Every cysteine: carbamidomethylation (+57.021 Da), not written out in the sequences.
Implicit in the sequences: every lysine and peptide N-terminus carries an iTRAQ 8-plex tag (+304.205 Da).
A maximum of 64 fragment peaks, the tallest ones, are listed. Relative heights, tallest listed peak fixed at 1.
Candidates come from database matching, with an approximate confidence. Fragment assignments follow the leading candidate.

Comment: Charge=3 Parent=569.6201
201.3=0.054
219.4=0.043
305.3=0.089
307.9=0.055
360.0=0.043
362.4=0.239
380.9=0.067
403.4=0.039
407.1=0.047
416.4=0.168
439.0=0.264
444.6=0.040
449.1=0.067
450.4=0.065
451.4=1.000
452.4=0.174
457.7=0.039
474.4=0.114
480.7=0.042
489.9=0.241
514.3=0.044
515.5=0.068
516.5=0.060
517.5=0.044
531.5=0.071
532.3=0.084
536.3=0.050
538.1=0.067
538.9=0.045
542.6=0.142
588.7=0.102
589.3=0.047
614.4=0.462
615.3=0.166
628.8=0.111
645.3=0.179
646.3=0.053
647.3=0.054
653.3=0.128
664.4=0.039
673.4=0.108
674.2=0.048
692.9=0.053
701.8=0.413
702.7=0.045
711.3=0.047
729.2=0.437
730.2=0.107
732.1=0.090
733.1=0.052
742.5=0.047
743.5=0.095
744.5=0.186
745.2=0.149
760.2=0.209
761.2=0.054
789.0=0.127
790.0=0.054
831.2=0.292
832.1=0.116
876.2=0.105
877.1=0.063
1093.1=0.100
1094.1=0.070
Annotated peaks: y1 at 451.4 | y2 at 614.4 | y3 at 729.2 | b6 at 831.2 | y4++ at 439.0 | b7++ at 489.9 | b5 at 760.2 | b4 at 645.3 | y1 isotope at 452.4 | b6++ at 416.4 | y2 isotope at 615.3 | b6 isotope at 832.1 | y5++ at 474.4 | b9++ at 628.8 | y9++ at 673.4 | y3 isotope at 730.2 | y4 at 876.2 | y4 isotope at 877.1 | b5 isotope at 761.2 | b4 isotope at 646.3 | y3-H2O at 711.3 | b7-H2O++ at 480.7
Leading candidate: GPGEDAM[+15.9949]DYK 99%
Share of listed intensity explained: 57% | Bonds covered: 7 of 9 | Source protein: RAC-beta serine/threonine-protein kinase (Akt2, P47197) | Precursor neutral mass: 1705.838 Da

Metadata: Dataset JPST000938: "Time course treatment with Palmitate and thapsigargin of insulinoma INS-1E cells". Organism: Rattus rattus. The protein sample was treated with trypsin for digestion. Fragmentation by CID; spectra measured on LTQ Orbitrap Velos. Fragment masses are of low resolution, good to about 0.5 m/z.